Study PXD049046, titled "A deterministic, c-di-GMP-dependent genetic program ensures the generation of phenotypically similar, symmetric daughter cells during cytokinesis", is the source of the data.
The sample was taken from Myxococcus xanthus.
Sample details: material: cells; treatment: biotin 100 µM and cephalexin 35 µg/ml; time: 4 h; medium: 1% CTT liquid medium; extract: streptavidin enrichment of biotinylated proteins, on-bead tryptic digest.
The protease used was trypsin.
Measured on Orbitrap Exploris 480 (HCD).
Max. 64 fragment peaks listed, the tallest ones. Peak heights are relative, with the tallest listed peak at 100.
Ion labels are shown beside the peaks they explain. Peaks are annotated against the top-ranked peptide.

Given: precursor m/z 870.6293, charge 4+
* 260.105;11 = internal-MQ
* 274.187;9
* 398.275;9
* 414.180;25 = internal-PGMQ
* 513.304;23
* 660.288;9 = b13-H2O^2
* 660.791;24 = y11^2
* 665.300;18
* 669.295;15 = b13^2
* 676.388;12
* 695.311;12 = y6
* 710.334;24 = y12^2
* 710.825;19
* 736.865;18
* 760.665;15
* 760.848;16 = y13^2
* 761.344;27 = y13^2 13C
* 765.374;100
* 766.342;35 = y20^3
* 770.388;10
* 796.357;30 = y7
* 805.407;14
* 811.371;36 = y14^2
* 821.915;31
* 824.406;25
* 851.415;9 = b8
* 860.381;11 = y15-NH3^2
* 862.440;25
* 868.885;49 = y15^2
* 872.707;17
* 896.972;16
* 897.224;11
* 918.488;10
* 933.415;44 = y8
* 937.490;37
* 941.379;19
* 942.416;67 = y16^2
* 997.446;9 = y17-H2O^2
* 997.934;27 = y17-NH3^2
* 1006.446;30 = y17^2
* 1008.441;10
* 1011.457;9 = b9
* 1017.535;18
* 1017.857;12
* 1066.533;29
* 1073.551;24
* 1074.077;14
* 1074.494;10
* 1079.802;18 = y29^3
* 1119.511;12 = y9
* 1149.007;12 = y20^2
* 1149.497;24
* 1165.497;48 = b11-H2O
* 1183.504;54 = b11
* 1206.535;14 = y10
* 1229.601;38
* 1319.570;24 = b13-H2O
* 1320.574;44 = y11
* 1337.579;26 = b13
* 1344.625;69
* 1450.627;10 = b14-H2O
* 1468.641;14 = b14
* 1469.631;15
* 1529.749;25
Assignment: EISEAAHLC[Carbamidomethyl]GDPGMQFDTTVNSWHTC[Carbamidomethyl]STTAR
ID confidence: 0.99
Other candidates: n/a
Modified residues: carbamidomethylation on C9 and carbamidomethylation on C26
Molecular formula: C144H219N43O52S3
Calculated mass: 3478.4976 Da
Intensity explained: 52%
Bond coverage: 17 of 30
Neutral mass: 3478.488 Da
Order not fixed by the main ion series: E1-I2, S3-L8, G10-D11, P12-G13, C26-R31
Probably mixed in: VLGKDYELNC[Carbamidomethyl]YLVR (2+), giving y2 at 274.187 | b4 at 398.275 | b5 at 513.304 | b7 at 805.407 | y6 at 824.406 | b8 at 918.488 | y7 at 937.490 | y8 at 1066.533 | y9 at 1229.601 | y10 at 1344.625 | y12 at 1529.749